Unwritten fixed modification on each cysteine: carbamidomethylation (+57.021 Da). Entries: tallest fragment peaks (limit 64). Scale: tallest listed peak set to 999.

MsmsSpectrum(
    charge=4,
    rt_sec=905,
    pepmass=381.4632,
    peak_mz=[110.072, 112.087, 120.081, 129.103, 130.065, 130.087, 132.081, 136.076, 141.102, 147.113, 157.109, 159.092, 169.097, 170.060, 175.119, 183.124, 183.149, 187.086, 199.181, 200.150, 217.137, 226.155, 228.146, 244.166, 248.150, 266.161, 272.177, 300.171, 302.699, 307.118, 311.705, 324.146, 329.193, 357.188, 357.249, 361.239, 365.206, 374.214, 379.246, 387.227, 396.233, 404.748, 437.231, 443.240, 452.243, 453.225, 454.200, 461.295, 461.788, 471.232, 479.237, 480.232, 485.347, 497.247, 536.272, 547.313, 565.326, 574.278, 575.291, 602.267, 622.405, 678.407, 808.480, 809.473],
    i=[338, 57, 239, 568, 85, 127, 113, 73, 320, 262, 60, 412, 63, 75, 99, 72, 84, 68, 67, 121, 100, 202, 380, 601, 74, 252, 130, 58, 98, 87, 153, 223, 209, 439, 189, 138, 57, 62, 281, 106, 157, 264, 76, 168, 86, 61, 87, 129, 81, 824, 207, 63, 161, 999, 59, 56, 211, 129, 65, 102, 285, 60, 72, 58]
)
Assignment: RAENMLWHKLPK
Certainty: 0.99
Modifications: none; Molecular formula: C69H111N21O16S; Calculated monoisotopic mass: 1521.8238 Da; Backbone bonds with an ion: 10 of 11; Order not shown by the fragments: R1-A2
Peaks accounted for:
| m/z | ion |
|---|---|
| 147.113 | y1 |
| 244.166 | y2 |
| 357.249 | y3 |
| 485.347 | y4 |
| 622.405 | y5 |
| 311.705 | y5^2 |
| 808.480 | y6 |
| 404.748 | y6^2 |
| 228.146 | b2 |
| 357.188 | b3 |
| 471.232 | b4 |
| 602.267 | b5 |
| 129.103 | y1-18 |
| 130.087 | y1-17 |
| 226.155 | y2-18 |
| 396.233 | y6-17^2 |
| 453.225 | b4-18 |
| 454.200 | b4-17 |
| 575.291 | b9-17^2 |
| 200.150 | a2 |
| 329.193 | a3 |
| 443.240 | a4 |
| 574.278 | a5 |
| 266.161 | int HK |
| 272.177 | int LW-28 |
| 300.171 | int LW |
| 324.146 | int WH |
| 379.246 | int HKL |
| 437.231 | int LWH |
| 452.243 | int WHK |
| 565.326 | int LWHK |
| 110.072 | imm. H |
| 112.087 | imm. R-17 |
| 159.092 | imm. W |

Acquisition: enzyme=trypsin. The instrument in this experiment was Q Exactive; ions were fragmented by HCD.